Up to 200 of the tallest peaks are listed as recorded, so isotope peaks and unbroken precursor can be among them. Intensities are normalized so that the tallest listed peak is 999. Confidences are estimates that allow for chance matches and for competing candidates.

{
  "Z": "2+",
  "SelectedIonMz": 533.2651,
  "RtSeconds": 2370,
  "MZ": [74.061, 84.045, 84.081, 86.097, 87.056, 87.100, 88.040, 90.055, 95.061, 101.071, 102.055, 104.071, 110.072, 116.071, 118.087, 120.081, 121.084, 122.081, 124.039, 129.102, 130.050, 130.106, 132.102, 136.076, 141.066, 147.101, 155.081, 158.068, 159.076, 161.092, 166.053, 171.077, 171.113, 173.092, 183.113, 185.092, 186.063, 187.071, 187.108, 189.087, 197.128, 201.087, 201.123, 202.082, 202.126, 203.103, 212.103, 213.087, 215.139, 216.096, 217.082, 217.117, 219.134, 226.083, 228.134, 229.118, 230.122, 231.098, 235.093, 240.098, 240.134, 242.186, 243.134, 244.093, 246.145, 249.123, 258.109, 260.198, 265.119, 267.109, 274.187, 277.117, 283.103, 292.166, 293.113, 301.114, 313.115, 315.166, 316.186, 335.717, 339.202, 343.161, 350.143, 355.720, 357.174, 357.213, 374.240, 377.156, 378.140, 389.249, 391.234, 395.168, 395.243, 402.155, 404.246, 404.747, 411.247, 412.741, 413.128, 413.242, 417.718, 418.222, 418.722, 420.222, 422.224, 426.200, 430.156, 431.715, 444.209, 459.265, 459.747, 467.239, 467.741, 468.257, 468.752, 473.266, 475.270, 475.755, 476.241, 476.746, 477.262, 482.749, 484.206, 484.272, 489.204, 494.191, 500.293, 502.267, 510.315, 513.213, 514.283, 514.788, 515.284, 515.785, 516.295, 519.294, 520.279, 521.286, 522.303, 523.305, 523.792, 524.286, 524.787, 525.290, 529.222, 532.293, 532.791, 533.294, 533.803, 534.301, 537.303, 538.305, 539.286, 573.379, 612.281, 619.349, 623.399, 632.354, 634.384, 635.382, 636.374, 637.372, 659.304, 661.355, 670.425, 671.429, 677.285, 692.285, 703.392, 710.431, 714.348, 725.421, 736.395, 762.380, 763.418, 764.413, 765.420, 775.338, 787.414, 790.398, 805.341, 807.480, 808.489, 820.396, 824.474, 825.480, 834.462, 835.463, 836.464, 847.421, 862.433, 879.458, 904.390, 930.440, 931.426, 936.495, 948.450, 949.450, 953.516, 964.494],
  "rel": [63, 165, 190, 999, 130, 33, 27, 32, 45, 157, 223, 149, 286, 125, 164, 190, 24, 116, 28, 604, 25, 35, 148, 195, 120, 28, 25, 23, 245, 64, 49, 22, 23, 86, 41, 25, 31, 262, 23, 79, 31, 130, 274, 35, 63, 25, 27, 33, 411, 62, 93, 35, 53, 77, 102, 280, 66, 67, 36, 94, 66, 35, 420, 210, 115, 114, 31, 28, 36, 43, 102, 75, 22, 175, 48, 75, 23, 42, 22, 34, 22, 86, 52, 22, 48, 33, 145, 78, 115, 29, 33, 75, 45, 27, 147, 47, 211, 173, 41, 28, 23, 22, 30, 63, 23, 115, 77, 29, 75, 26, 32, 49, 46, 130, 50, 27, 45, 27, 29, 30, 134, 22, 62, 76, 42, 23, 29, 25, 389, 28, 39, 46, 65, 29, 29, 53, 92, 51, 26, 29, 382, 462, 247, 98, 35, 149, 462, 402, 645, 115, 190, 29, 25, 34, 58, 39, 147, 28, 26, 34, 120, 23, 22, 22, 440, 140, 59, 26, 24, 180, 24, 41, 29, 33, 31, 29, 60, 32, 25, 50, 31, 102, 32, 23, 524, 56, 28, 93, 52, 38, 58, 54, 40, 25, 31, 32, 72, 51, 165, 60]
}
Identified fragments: 118.087 = y(1); 246.145 = y(2); 374.240 = y(3); 537.303 = y(4); 636.374 = y(5); 765.420 = y(6); 879.458 = y(7); 187.071 = b(2); 301.114 = b(3); 430.156 = b(4); 529.222 = b(5); 692.285 = b(6); 948.450 = b(8); 228.134 = y(2)-H2O; 229.118 = y(2)-NH3; 357.213 = y(3)-NH3; 519.294 = y(4)-H2O; 520.279 = y(4)-NH3; 619.349 = y(5)-NH3; 862.433 = y(7)-NH3; 431.715 = y(7)-NH3++; 283.103 = b(3)-H2O; 413.128 = b(4)-NH3; 930.440 = b(8)-H2O; 159.076 = a(2); 84.045 = imm E-H2O; 84.081 = imm K-NH3; 87.056 = imm N; 101.071 = imm Q; 102.055 = imm E; 136.076 = imm Y; 230.122 = y(2)-NH3 isotope; 521.286 = y(4)-NH3 isotope; 538.305 = y(4) isotope; 637.372 = y(5) isotope; 949.450 = b(8) isotope
Plausible peptides:
* GENEVYKQV (prob. 0.99)
Modified residues: none; Formula: C46H72N12O17; Theoretical neutral mass: 1064.5138 Da; Precursor mass error: +1.7 ppm; Matched intensity: 19%; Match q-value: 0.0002; From protein: Diacylglycerol O-acyltransferase 2 (DGAT2, Q96PD7); Residues: 280-288; Observed mass: 1064.516 Da; Stretches of unproven order: G1-E2
Looks chimeric with: IENSIVHRV (2+, m/z 533.80): 243.134 = b(2); 274.187 = y(2); 357.174 = b(3); 411.247 = y(3); 444.209 = b(4); 510.315 = y(4); 623.399 = y(5); 710.431 = y(6); 824.474 = y(7); 953.516 = y(8)

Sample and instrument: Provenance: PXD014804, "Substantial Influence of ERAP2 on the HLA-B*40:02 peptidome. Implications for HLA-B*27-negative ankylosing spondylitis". Sample: Homo sapiens. The sample: strain: HMy2.C1R transfected with HLA-B*40:02; material: B lymphoblastoid cells; extract: HLA class I-bound peptides (W6/32 immunoaffinity, acid elution). Data were acquired on peptides that had not been treated with a protease. MS instrument: Q Exactive | fragmentation: HCD.